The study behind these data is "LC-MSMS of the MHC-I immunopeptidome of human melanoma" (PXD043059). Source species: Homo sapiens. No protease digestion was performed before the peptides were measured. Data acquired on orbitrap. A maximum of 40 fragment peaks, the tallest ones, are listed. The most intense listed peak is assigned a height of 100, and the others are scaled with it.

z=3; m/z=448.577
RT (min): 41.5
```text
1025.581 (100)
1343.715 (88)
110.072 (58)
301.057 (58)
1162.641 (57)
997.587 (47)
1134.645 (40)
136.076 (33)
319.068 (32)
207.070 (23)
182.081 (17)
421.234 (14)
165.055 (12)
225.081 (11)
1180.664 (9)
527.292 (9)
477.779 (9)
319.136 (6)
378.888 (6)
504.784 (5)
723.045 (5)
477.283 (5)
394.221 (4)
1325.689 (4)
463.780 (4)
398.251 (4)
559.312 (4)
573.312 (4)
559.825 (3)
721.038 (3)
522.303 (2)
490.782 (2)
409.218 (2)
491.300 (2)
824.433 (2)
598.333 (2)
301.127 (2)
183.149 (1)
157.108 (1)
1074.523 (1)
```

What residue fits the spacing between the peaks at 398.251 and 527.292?
It works out to 129.041, which fits glutamate (E) (residue mass 129.043).

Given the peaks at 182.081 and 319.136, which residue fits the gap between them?
The match is histidine (H): gap 137.055, residue mass 137.059.

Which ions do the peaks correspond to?
H immonium 110.072
Y immonium 136.076
y1 182.081
y2-H2O 301.127
y2 319.136
b4 398.251
y7(2+) 409.218
b8(2+) 421.234
b9(2+) 477.779
b10-NH3(2+) 504.784
b5 527.292
b11-NH3(2+) 573.312
b6 598.333
b8-NH3 824.433
a10 997.587
b10 1025.581
y10 1074.523
a11 1134.645
b11 1162.641
parent 1343.715

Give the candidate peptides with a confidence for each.
RIAGEASRLAHY
Assignment confidence: firm, 99%

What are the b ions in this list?
b4, b5, b6, b8, b9, b10 and b11.